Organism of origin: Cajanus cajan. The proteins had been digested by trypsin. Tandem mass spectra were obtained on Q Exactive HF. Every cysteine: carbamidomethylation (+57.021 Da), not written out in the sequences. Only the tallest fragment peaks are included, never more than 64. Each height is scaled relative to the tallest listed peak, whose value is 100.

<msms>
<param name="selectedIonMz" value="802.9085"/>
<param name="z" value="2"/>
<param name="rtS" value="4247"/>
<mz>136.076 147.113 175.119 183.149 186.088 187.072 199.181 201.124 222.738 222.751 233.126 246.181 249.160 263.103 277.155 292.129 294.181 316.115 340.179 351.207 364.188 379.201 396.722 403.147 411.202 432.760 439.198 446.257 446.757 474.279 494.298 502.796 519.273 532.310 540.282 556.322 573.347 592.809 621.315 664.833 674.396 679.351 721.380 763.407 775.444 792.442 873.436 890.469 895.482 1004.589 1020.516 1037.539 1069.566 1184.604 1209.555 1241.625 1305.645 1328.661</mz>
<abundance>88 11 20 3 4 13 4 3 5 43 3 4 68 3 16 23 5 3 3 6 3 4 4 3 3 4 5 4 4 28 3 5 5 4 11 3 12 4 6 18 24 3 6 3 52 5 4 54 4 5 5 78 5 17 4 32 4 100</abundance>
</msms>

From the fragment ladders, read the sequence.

Neutral precursor mass: 1603.802 Da, from m/z 802.9085 at charge 2+.

For the y series, read from the C-terminus and start from water plus a proton (19.018):
y1 175.119: +156.101 = R
y? 474.279: +299.160 = a gap that fits L/I + W (order open)
y? 573.347: +99.068 = V
y? 674.396: +101.049 = T
y? 775.444: +101.048 = T
y? 890.469: +115.025 = D
y? 1037.539: +147.070 = F
y? 1184.604: +147.065 = F
y? 1241.625: +57.021 = G
y? 1328.661: +87.036 = S
Last y ion to whole peptide (MH+): 276.15 = a gap that fits L/I + Y (order open)

b ions in order from the N-terminus, measured from a proton (1.007):
b2 277.155: +276.148 = a gap that fits L/I + Y (order open)
b3 364.188: +87.033 = S

That gives <gap 276.148>SGFFDTTV<gap 299.160>R; these steps do not settle the rest.

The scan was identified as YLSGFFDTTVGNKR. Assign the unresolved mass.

YL accounts for the 276.148 gap (calc. 276.147).
GNK accounts for the 299.160 gap (calc. 299.159).
The whole peptide comes to 1603.799 Da, against 1603.802 measured.

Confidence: 99%
Peaks accounted for:
136.08  Y immonium
175.12  y1
201.12  internal LS
249.16  a2
263.10  internal FD
277.16  b2
292.13  internal SGF
364.19  b3
439.20  internal SGFF
474.28  y4
519.27  y9²⁺
556.32  y5-NH3
573.35  y5
592.81  y10²⁺
621.32  y11²⁺
664.83  y12²⁺
674.40  y6
721.38  y13²⁺
775.44  y7
873.44  y8-NH3
890.47  y8
1020.52  y9-NH3
1037.54  y9
1184.60  y10
1241.63  y11
1328.66  y12